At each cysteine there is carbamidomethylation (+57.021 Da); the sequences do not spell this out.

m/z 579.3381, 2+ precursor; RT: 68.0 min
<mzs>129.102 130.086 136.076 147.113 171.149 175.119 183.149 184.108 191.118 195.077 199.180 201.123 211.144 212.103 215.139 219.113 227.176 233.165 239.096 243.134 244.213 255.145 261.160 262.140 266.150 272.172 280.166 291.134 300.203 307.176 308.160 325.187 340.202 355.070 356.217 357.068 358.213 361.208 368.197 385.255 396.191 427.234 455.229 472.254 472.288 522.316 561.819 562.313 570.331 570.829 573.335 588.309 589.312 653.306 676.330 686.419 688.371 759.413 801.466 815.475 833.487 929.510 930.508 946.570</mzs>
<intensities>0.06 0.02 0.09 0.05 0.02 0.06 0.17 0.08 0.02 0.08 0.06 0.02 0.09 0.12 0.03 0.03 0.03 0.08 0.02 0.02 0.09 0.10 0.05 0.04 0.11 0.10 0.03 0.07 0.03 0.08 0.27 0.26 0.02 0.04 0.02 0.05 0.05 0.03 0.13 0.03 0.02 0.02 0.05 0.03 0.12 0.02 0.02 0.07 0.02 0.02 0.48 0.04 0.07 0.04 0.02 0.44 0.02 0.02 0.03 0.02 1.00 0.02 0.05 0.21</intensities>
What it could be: {"NPIFITSLPR": "confident, 99%"}
Chemical formula: C54H88N14O14 | Theoretical neutral mass: 1156.6604 Da | Precursor error: +1.0 ppm | Explained intensity: 73% | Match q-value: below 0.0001 | Protein: Sulfotransferase (EHI_181190, C4M5Z1) | Residues: 130-139 | Order not fixed by the main ion series: none
Explained peaks:
175.12 y1
183.15 internal PI-CO
184.11 a2
195.08 b2-NH3
201.12 internal SL
211.14 internal PI
212.10 b2
215.14 internal IT
233.17 internal IF-CO
255.15 y2-NH3
261.16 internal IF
272.17 y2
307.18 b3-H2O
308.16 b3-NH3
325.19 b3
358.21 internal PIF
385.26 y3
455.23 b4-NH3
472.25 b4
472.29 y4
522.32 y9^2+
570.33 parent-H2O^2+
570.83 parent-NH3^2+
573.34 y5
686.42 y6
815.48 y7-H2O
833.49 y7
946.57 y8

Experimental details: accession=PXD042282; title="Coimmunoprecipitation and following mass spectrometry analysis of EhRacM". This sample is of Entamoeba histolytica HM-1:IMSS origin. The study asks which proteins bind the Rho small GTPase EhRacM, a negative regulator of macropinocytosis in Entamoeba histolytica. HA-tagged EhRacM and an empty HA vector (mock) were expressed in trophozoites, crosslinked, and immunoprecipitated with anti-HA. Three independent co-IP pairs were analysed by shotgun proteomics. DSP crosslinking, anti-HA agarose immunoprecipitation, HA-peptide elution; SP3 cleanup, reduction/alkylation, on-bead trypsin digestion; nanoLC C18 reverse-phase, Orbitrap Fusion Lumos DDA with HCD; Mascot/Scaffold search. Digestion was done with trypsin. Instrument: Orbitrap Fusion Lumos.